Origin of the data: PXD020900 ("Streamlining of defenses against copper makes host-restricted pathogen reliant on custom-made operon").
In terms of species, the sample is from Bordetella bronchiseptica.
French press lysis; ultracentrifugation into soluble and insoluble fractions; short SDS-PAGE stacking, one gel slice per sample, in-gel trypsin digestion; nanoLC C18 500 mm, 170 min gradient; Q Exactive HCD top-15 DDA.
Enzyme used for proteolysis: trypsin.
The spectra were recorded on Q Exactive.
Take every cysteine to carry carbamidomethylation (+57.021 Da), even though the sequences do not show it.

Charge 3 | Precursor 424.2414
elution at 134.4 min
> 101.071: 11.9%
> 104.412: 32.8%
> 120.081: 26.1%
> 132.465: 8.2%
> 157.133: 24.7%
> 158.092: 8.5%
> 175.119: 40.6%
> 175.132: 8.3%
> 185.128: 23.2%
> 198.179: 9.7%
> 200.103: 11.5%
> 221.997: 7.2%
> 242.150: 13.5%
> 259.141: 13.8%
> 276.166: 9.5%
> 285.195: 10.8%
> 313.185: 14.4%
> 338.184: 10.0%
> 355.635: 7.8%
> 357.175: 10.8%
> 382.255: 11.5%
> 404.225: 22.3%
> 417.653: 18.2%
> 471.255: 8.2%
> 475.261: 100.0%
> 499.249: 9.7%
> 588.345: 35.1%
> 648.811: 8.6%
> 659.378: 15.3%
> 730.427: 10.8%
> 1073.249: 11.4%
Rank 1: LAGAIDAAIAQTR (confidence 99%)
Modifications: none; Error: -1.4 ppm; Bond coverage: 10 of 12
Peak annotations:
Q immonium	101.07
a2	157.13
y1-NH3	158.09
y1	175.12
b2	185.13
int(AQ)	200.10
b3	242.15
y2-NH3	259.14
y2	276.17
b4	313.19
int(GAID)	357.18
y3	404.23
y9-NH3++	471.26
y4	475.26
y5	588.35
y6	659.38
y7	730.43